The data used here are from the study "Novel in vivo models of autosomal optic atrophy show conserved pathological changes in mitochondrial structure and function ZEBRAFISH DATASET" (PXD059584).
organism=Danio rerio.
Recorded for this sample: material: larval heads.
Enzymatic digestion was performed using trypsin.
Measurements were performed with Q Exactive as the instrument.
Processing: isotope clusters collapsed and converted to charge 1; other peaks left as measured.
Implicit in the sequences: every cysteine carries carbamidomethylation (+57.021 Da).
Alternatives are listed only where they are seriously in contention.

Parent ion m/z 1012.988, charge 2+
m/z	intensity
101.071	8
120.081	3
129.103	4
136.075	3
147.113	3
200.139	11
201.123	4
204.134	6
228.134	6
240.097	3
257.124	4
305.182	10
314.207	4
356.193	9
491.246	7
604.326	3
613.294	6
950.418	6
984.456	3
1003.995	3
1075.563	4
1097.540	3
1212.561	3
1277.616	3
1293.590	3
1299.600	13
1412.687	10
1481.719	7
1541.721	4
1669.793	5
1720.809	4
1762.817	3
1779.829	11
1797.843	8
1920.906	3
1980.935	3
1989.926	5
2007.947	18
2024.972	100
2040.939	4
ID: not identified